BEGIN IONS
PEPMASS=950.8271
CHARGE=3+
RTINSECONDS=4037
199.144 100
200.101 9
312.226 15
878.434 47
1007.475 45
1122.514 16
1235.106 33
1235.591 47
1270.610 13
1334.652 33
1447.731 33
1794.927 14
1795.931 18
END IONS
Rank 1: VVIAGAMWNNPHLLVLDEPTNYLDR (strong)
Modifications: none
Molecular formula: C129H200N34O37S
Precursor mass error: +2.1 ppm
Intensity explained: 89%
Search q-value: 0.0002
From protein: [NU+] prion formation protein 1 (NEW1, Q08972)
Protein positions: 1041-1065
Organism: Saccharomyces cerevisiae
Order not fixed by the main ion series: A4-N10, P11-L13, P19-R25
Assignments:
- y7, 878.43
- y8, 1007.48
- y9, 1122.51
- y10, 1235.59
- y11, 1334.65
- y12, 1447.73
- y15, 1794.93
- b2, 199.14
- b3, 312.23
- internal AGA, 200.10
- y15 iso1, 1795.93

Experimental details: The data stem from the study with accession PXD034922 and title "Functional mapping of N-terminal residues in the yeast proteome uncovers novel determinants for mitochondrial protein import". This sample is of Saccharomyces cerevisiae origin. Sample conditions: strain: BY4741; material: cells; genotype: ARD1-protein A tagged; treatment: bait Ard1p (NatA); extract: IgG affinity purification of translating ribosomes (sel-TRAP). Cleavage enzyme: trypsin. The mass spectrometer used was Q Exactive, with HCD as the fragmentation method.